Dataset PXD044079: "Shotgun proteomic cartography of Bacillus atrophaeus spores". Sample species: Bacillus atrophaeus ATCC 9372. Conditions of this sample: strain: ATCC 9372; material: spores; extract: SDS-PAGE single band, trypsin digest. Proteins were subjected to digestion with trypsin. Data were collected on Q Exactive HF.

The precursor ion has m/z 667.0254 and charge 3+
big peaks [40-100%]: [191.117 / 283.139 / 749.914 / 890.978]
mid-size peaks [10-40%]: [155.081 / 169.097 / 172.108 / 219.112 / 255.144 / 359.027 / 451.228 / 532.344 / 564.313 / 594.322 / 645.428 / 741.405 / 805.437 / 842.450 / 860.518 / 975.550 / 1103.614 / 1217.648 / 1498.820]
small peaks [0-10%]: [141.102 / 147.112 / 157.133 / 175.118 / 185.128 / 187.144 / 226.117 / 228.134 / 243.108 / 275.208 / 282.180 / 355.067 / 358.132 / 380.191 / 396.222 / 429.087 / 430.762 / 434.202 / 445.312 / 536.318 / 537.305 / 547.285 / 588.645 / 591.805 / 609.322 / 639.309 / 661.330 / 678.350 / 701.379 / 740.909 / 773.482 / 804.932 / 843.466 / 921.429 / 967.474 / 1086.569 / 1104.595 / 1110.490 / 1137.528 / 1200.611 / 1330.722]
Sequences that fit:
#1 AFPGQPAINQDSQISGLKK - 99%
Molecular formula: C88H143N25O28 | Precursor error: +0.5 ppm | Intensity explained: 81% | Backbone bonds with an ion: 13 of 18 | From protein: NADH-dependent flavin oxidoreductase (BATR1942_10410, A0ABN3ZAP5) | Position in protein: 71-89 | Order not shown by the fragments: A1-F2, G4-Q5, P6-A7, N9-Q10, G16-L17
Annotation: 141.102 -> internal PA-CO, 147.112 -> y1, 155.081 -> internal PG, 157.133 -> internal AI-CO, 169.097 -> internal PA, 185.128 -> internal AI, 191.117 -> a2, 219.112 -> b2, 226.117 -> internal QP, 228.134 -> internal IN, 243.108 -> internal NQ, 275.208 -> y2, 282.180 -> internal PAI, 283.139 -> internal PGQ, 358.132 -> internal NQD, 380.191 -> internal PGQP, 396.222 -> internal PAIN, 430.762 -> y8²⁺, 445.312 -> y4, 451.228 -> internal PGQPA, 532.344 -> y5, 564.313 -> internal PGQPAI, 594.322 -> y17³⁺, 609.322 -> y11²⁺, 639.309 -> internal PAINQD, 645.428 -> y6, 740.909 -> y14-H2O²⁺, 741.405 -> y14-NH3²⁺, 749.914 -> y14²⁺, 773.482 -> y7, 804.932 -> y15-H2O²⁺, 842.450 -> y16²⁺, 860.518 -> y8, 890.978 -> y17²⁺, 975.550 -> y9, 1086.569 -> y10-NH3, 1200.611 -> y11-NH3, 1217.648 -> y11, 1330.722 -> y12, 1498.820 -> y14